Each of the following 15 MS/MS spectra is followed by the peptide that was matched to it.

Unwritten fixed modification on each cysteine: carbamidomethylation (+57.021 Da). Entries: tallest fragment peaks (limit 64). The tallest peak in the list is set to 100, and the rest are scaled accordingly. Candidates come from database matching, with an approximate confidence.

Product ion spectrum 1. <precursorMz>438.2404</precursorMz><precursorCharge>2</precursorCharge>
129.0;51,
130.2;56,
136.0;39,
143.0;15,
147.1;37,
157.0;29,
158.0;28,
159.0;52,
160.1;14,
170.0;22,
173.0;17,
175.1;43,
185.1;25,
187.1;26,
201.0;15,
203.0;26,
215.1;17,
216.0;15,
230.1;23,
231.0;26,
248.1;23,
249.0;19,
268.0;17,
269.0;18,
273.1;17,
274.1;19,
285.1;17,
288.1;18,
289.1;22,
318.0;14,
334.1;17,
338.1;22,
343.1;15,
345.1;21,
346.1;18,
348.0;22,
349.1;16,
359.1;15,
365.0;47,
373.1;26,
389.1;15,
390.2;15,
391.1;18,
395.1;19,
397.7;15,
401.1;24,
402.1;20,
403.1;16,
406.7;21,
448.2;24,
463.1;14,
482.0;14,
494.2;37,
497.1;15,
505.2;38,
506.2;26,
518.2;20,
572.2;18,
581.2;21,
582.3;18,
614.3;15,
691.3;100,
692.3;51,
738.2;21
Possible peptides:
#1 AIWGSSVR (confidence 0.98)
Error: +0.2 ppm
Explained intensity: 25%
Matched peaks: y(1) (175.1); y(2) (274.1); y(4) (448.2); y(5) (505.2); y(6) (691.3); b(2) (185.1); y(1)-H2O or a(2) (157.0); a(3) or y(3)-H2O (343.1); Imm-W (159.0); y(6) iso1 (692.3)

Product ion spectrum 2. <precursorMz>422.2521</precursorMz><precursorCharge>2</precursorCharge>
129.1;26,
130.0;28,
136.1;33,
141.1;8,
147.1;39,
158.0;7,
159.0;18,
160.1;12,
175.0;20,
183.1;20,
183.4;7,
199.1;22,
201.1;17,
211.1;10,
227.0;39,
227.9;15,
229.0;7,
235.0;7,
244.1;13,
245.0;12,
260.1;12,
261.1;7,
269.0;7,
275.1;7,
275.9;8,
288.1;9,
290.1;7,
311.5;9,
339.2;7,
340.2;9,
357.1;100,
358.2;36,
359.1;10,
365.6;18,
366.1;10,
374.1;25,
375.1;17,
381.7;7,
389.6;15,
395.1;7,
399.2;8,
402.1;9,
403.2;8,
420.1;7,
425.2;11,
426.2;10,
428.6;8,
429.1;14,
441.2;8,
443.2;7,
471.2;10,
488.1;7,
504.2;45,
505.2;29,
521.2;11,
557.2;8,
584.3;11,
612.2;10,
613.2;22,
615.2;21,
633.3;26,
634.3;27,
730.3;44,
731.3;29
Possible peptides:
#1 IPEFPLK (confidence 0.99)
Error: -0.6 ppm
Explained intensity: 34%
Matched peaks: y(1) (147.1); y(2) (260.1); y(3) (357.1); y(4) (504.2); y(5) (633.3); y(6) (730.3); y(6)++ (365.6); b(2) (211.1); b(5) (584.3); y(1)-NH3 (130.0); y(3)-H2O (339.2); a(2) (183.1); b(3) or y(3)-NH3 (340.2)

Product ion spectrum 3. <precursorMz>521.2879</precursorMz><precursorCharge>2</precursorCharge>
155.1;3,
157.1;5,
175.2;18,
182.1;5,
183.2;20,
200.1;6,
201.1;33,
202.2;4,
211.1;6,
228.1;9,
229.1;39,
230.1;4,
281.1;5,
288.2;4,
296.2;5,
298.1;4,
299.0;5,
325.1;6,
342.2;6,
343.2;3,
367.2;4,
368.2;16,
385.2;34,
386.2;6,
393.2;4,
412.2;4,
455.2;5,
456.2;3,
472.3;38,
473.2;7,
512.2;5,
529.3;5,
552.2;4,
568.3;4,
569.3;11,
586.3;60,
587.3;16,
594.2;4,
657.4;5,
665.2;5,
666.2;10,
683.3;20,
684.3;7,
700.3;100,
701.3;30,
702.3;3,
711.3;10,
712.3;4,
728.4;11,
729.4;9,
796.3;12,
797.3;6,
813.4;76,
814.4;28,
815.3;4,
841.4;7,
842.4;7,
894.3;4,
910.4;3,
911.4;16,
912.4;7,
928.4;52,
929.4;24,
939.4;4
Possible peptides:
#1 LDLNNSPLR (confidence 0.99)
Error: -0.2 ppm
Explained intensity: 80%
Matched peaks: y(1) (175.2); y(2) (288.2); y(3) (385.2); y(4) (472.3); y(5) (586.3); y(6) (700.3); y(7) (813.4); y(8) (928.4); b(2) (229.1); b(3) (342.2); b(6) (657.4); y(1)-H2O (157.1); y(3)-H2O (367.2); y(3)-NH3 (368.2); y(4)-NH3 (455.2); y(5)-H2O (568.3); y(5)-NH3 (569.3); y(6)-NH3 (683.3); y(7)-NH3 (796.3); y(8)-H2O (910.4); y(8)-NH3 (911.4); b(2)-H2O (211.1); b(5)-H2O (552.2); a(2) (201.1); prec-H2O++ (512.2); y(3) iso1 (386.2); y(4) iso1 (473.2); y(5) iso1 (587.3); y(6)-NH3 iso1 (684.3); y(6) iso1 (701.3); y(7)-NH3 iso1 (797.3); y(7) iso1 (814.4); y(8)-NH3 iso1 (912.4); y(8) iso1 (929.4)

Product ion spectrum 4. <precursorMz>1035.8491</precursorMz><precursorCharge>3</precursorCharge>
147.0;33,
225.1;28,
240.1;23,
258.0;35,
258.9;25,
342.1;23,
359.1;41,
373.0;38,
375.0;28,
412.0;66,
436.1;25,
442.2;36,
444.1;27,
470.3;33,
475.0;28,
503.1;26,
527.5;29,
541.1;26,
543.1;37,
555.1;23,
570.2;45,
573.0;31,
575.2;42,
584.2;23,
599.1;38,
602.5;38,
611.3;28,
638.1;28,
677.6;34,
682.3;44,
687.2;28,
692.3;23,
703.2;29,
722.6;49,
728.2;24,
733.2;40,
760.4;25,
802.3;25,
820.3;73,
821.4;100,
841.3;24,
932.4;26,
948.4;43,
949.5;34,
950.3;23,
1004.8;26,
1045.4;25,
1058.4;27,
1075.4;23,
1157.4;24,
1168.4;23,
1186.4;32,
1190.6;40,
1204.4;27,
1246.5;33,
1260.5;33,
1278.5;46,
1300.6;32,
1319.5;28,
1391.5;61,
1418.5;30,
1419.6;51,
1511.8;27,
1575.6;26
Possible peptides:
#1 SLAEQSASATEEIEQIVEEIQSGTSEVIK (confidence 0.90)
Error: +0.2 ppm
Explained intensity: 27%
Matched peaks: y(1) (147.0); y(3) (359.1); y(5) (575.2); y(7) (733.2); y(8) (820.3); y(9) (948.4); y(11) (1190.6); y(12) (1319.5); y(13) (1418.5); b(7) (687.2); b(11) (1075.4); b(12) (1204.4); y(3)-NH3 (342.1); y(8)-H2O (802.3); b(11)-NH3 (1058.4); b(12)-H2O (1186.4); b(25)-H2O++ (1300.6)

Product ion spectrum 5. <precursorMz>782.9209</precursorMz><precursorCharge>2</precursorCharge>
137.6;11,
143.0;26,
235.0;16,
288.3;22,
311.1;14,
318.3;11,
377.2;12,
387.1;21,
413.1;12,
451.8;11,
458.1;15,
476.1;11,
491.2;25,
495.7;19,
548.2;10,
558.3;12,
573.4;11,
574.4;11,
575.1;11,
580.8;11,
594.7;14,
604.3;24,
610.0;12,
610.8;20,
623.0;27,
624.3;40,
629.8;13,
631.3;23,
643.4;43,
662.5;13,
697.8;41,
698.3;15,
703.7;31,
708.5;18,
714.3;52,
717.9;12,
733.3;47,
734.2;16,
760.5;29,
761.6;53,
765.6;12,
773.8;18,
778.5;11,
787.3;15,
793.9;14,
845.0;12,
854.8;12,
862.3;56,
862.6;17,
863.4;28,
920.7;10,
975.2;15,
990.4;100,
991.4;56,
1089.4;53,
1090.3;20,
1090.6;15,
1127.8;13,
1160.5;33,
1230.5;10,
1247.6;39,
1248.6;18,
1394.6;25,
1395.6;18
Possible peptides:
#1 AVFSAVKEELSTQR (confidence 0.99)
Error: +1.0 ppm
Explained intensity: 52%
Matched peaks: y(4) (491.2); y(5) (604.3); y(6) (733.3); y(7) (862.3); y(8) (990.4); y(8)++ (495.7); y(9) (1089.4); y(10) (1160.5); y(10)++ (580.8); y(11) (1247.6); y(11)++ (624.3); y(12) (1394.6); y(12)++ (697.8); b(5) (476.1); b(6) (575.1); y(11)-NH3 (1230.5); b(5)-H2O (458.1); a(2) (143.0); a(4) (377.2); b(4)-H2O or y(3)-NH3 (387.1); prec-H2O++ (773.8); y(6) iso1 (734.2); y(8) iso1 (991.4); y(9) iso1 (1090.3); y(11) iso1 (1248.6); y(12) iso1 (1395.6)

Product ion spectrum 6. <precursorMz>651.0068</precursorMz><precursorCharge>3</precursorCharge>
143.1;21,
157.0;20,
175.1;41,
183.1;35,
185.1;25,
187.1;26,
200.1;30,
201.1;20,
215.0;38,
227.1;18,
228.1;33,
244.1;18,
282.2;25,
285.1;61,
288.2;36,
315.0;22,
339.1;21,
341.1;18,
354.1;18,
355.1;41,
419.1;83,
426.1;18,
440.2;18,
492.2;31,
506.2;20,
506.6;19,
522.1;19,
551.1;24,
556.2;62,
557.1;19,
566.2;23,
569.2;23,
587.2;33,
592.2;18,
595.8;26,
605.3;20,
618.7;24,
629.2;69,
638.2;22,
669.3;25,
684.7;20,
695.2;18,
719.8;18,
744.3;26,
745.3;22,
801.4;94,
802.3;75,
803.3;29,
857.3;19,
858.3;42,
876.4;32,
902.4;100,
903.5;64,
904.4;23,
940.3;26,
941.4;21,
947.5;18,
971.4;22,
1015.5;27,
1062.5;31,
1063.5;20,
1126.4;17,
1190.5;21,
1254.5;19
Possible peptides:
#1 SGTGPIAIQDAGTILHPM[+15.9949]R (confidence 0.99)
Error: -0.4 ppm
Explained intensity: 25%
Matched peaks: y(1) (175.1); y(3) (419.1); y(4) (556.2); y(5) (669.3); y(10) (1126.4); y(11) (1254.5); y(12)++ (684.7); y(13)++ (719.8); y(1)-H2O (157.0); b(3)-H2O (228.1); b(4)-H2O (285.1); b(7)-H2O (566.2); y(9)++ or b(11)++ (506.2); b(10) or y(8) (940.3); y(4) iso1 (557.1)

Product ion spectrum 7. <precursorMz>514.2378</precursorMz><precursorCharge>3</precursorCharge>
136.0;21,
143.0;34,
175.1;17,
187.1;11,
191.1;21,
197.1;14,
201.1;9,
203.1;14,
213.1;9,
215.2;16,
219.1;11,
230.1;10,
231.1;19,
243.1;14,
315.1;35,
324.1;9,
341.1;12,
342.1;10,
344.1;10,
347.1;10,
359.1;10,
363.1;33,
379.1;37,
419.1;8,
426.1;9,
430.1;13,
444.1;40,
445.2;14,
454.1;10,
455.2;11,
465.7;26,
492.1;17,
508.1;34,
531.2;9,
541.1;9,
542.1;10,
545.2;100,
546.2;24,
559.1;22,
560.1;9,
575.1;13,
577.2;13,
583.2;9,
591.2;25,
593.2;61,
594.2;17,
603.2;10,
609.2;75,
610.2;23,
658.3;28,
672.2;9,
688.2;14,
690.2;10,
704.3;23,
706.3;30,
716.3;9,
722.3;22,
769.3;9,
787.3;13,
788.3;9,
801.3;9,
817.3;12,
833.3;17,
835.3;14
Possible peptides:
#1 SMQTELEITEGM[+15.9949]R (confidence 0.99)
Error: +0.4 ppm
Explained intensity: 24%
Matched peaks: y(1) (175.1); y(3) (379.1); y(4) (508.1); y(5) (609.2); y(6) (722.3); y(7)++ (426.1); b(2) (219.1); b(3) (347.1); b(5) (577.2); b(6) (690.2); b(4)-H2O (430.1); b(5)-H2O (559.1); b(6)-H2O (672.2); b(7)-H2O (801.3)

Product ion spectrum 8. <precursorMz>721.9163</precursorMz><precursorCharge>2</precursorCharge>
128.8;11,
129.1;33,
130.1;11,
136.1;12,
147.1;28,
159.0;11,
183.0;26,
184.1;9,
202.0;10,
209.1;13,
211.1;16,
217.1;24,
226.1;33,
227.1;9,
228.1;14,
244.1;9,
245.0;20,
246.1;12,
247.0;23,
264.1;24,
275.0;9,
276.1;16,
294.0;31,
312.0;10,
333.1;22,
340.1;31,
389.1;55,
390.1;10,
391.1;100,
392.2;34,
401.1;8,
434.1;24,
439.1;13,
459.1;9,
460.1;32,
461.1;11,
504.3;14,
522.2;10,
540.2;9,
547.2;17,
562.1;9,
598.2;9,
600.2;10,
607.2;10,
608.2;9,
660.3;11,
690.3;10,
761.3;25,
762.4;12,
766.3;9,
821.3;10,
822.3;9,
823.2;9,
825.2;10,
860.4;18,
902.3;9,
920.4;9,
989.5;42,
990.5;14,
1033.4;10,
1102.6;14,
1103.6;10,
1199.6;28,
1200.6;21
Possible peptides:
#1 DKPLEVTLLTWK (confidence 0.99)
Error: -0.0 ppm
Explained intensity: 33%
Matched peaks: y(1) (147.1); y(2) (333.1); y(3) (434.1); y(4) (547.2); y(5) (660.3); y(6) (761.3); y(7) (860.4); y(8) (989.5); y(9) (1102.6); y(10) (1199.6); b(2) (244.1); y(1)-H2O (129.1); b(2)-H2O (226.1); b(7)-NH3 (766.3); Imm-W (159.0); y(6) iso1 (762.4); y(8) iso1 (990.5); y(9) iso1 (1103.6); y(10) iso1 (1200.6)

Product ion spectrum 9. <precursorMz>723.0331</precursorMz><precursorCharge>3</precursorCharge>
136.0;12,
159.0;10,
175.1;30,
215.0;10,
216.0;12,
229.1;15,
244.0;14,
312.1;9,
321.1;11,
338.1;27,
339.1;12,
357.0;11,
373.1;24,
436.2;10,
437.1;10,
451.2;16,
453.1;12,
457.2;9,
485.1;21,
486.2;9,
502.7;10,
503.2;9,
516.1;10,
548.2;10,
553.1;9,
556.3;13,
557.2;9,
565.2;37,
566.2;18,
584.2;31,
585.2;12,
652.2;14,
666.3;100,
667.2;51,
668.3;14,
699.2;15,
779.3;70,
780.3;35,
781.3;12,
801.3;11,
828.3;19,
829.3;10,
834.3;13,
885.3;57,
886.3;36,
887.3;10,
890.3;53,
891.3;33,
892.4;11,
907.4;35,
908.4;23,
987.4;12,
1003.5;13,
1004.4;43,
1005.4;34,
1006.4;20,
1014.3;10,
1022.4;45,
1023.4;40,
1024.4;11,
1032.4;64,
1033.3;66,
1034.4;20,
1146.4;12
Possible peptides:
#1 FVTHVDEGFIDQLTNLYR (confidence 0.99)
Error: +1.3 ppm
Explained intensity: 55%
Matched peaks: y(1) (175.1); y(2) (338.1); y(3) (451.2); y(4) (565.2); y(5) (666.3); y(6) (779.3); y(7) (907.4); y(8) (1022.4); b(4) (485.1); b(5) (584.2); b(6) (699.2); b(7) (828.3); b(8) (885.3); b(9) (1032.4); y(4)-NH3 (548.2); b(2)-H2O (229.1); a(4) (457.2); a(5) (556.3); Imm-Y (136.0); b(4) iso1 (486.2); b(5) iso1 (585.2); y(5) iso1 (667.2); y(6) iso1 (780.3); b(7) iso1 (829.3); b(8) iso1 (886.3); y(7) iso1 (908.4)

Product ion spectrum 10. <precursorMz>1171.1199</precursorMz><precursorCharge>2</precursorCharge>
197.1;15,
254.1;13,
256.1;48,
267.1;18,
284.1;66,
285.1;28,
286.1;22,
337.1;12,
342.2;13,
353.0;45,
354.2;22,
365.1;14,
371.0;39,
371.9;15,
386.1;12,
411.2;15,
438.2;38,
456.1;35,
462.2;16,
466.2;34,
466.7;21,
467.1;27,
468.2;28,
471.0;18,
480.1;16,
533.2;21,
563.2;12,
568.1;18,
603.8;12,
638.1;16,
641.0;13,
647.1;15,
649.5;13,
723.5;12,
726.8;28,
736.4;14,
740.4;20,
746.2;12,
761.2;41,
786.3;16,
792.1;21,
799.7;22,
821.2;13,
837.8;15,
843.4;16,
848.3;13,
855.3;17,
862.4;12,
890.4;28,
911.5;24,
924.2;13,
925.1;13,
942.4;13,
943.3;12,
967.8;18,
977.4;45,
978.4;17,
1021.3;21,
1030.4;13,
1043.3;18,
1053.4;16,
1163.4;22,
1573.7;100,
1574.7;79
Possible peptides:
#1 NGLPWSIPVTLSVSEEVADSIK (confidence 0.90)
Error: +1.7 ppm
Explained intensity: 34%
Matched peaks: y(4) (462.2); y(5) (533.2); y(7) (761.2); y(8) (890.4); y(9) (977.4); y(11) (1163.4); y(15) (1573.7); b(3) (285.1); b(5) (568.1); b(3)-H2O (267.1); b(4)-NH3 (365.1); b(6)-NH3 (638.1); b(8)-NH3 (848.3); a(7) (740.4); y(9) iso1 (978.4); y(15) iso1 (1574.7)

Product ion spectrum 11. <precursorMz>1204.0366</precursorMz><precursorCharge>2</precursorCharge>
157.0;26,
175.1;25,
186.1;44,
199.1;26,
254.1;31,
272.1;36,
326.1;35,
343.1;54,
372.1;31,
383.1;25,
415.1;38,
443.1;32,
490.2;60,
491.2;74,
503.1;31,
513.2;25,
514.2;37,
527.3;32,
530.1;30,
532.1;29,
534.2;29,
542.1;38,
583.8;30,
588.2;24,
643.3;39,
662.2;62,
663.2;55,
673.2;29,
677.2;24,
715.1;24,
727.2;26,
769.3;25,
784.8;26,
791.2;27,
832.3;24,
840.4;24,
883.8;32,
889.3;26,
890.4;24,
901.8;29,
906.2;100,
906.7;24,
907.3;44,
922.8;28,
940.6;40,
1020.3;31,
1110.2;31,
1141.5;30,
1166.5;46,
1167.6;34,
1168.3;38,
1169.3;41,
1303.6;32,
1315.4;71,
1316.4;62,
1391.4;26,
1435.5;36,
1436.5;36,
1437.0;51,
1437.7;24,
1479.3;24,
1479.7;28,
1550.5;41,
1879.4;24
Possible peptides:
#1 NVGAGMTGGIAYFFDEDGDFPAR (confidence 0.90)
Error: -0.0 ppm
Explained intensity: 35%
Matched peaks: y(1) (175.1); y(3) (343.1); y(4) (490.2); y(6) (662.2); y(8) (906.2); y(10) (1168.3); y(11) (1315.4); y(14)++ (832.3); b(6) (530.1); y(1)-H2O (157.0); y(3)-NH3 (326.1); y(5)-NH3 (588.2); b(3)-NH3 (254.1); b(6)-NH3 (513.2); b(9)-H2O (727.2); b(10)-H2O (840.4); a(2) (186.1); y(8)-NH3 or y(16)++ (889.3); y(11) iso1 (1316.4)

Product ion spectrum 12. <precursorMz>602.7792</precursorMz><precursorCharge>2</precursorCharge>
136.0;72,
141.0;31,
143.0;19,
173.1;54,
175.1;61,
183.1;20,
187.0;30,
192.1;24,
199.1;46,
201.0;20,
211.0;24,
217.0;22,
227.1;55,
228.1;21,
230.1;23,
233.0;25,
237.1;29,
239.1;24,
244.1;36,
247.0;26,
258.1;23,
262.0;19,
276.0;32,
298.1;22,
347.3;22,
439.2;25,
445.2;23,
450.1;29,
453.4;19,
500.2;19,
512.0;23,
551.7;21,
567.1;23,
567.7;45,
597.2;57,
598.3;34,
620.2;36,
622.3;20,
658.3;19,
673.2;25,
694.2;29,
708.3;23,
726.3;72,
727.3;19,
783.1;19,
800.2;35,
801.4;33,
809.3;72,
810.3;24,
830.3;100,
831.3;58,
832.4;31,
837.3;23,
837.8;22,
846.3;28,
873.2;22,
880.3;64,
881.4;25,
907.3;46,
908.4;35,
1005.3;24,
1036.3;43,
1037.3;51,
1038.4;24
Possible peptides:
#1 APEAYSFYEK (confidence 0.90)
Error: -0.8 ppm
Explained intensity: 16%
Matched peaks: y(2) (276.0); y(3) (439.2); y(5) (673.2); y(7) (907.3); y(8) (1036.3); y(9)++ (567.1); b(3) (298.1); y(2)-H2O (258.1); a(2) (141.0); Imm-Y (136.0)

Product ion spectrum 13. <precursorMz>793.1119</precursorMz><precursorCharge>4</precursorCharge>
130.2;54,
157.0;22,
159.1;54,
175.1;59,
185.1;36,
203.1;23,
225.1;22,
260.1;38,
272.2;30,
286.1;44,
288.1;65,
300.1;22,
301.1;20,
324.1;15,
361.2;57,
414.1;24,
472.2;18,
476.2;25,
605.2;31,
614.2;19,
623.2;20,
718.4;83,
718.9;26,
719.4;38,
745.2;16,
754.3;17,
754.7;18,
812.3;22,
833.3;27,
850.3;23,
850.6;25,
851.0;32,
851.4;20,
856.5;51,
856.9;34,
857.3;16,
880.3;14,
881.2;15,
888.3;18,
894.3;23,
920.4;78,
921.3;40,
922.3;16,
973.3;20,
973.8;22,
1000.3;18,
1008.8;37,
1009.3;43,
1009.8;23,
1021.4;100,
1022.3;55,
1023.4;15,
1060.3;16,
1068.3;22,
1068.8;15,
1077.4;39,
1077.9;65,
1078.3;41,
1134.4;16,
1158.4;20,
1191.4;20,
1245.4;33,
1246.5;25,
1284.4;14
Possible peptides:
#1 TTTWIWNLHADAHDFDSHTSDLEDVSR (confidence 0.99)
Error: +0.4 ppm
Explained intensity: 56%
Matched peaks: y(1) (175.1); y(3) (361.2); y(4) (476.2); y(5) (605.2); y(6) (718.4); y(7) (833.3); y(8) (920.4); y(9) (1021.4); y(10) (1158.4); y(11) (1245.4); y(11)++ (623.2); y(13)++ (754.7); y(15)++ (880.3); y(17)++ (973.8); y(18)++ (1009.3); y(19)++ (1077.9); y(19)+++ (718.9); y(20)++ (1134.4); y(21)++ (1191.4); y(22)++ (1284.4); y(22)+++ (856.5); y(23)+++ (894.3); b(2) (203.1); y(1)-H2O (157.0); b(3)-H2O (286.1); b(4)-H2O (472.2); Imm-W (159.1); y(8) iso1 (921.3); y(9) iso1 (1022.3); y(11) iso1 (1246.5)

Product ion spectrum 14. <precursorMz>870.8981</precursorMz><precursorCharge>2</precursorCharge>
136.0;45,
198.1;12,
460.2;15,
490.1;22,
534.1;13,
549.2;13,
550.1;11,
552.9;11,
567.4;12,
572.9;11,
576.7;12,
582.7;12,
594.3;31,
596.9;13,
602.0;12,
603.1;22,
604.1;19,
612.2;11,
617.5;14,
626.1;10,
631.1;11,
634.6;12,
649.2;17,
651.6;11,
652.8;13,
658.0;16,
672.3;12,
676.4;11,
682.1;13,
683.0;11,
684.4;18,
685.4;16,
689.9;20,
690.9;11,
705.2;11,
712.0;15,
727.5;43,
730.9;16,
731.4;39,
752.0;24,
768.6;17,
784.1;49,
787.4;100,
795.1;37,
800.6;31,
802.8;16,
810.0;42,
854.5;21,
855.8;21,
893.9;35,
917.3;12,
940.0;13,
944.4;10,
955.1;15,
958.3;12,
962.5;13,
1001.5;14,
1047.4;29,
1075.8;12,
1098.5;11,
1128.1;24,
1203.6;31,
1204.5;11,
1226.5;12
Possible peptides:
#1 LTYCGVSNQDINNDK (confidence 0.90)
Error: +1.8 ppm
Explained intensity: 13%
Matched peaks: y(4) (490.1); y(5) (603.1); y(9) (1047.4); y(11) (1203.6); Imm-Y (136.0); y(11) iso1 (1204.5)

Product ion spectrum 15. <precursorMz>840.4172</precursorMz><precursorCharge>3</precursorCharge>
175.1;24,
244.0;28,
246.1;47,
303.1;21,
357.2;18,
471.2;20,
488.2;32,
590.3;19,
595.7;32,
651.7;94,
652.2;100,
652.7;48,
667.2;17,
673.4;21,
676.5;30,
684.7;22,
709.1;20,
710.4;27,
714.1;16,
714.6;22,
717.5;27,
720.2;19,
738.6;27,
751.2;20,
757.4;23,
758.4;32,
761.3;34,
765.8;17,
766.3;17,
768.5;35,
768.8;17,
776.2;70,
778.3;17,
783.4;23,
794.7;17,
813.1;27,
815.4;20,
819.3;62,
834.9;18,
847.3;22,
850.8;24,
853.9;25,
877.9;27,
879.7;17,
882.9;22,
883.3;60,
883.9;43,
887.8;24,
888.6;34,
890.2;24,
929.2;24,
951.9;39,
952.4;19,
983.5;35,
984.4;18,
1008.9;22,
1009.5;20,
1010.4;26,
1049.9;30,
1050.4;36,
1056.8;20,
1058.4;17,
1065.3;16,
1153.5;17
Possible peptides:
#1 GEGIM[+15.9949]NHSFLDYRPLIGDIEAR (confidence 0.99)
Error: +0.9 ppm
Explained intensity: 26%
Matched peaks: y(1) (175.1); y(2) (246.1); y(4) (488.2); y(9) (983.5); y(11)++ (652.2); y(13)++ (766.3); y(15)++ (883.3); y(16)++ (951.9); y(17)++ (1008.9); b(3) (244.0); b(4) (357.2); b(13)++ (768.8); y(4)-NH3 (471.2); y(9) iso1 (984.4)

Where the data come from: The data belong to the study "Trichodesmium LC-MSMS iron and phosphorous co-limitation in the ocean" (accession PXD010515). The sample material stems from Trichodesmium erythraeum IMS101. The sample: strain: IMS101. Proteolysis was carried out with trypsin. The instrument was Orbitrap Fusion. Fragment tolerance: 0.5 m/z.